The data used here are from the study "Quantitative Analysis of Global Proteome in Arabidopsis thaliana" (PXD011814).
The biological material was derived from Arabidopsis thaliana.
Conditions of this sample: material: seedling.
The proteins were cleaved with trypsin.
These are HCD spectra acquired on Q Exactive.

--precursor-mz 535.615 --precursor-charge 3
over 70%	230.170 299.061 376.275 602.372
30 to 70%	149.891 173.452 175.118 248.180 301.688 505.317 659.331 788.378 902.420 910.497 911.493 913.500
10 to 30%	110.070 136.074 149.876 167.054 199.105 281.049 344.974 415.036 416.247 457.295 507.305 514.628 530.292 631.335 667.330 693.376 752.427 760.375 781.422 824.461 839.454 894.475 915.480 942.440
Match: [TMT6plex]-WNEENTPEK[TMT6plex]
How sure: 0.99
Runners-up: none in contention
Modifications: a TMT 6/10/11-plex tag on the N-terminus and a TMT 6/10/11-plex tag on K9 | Molecular formula: C65[13C]8H111N15[15N]2O23 | Calculated monoisotopic mass: 1603.8248 Da | Explained intensity: 42% | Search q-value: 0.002
Peak identities:
230.170 → cleaved tag
301.688 → y3 2+
376.275 → y1
416.247 → b1
505.317 → y2
530.292 → b2
602.372 → y3
631.335 → a3
659.331 → b3
788.378 → b4
902.420 → b5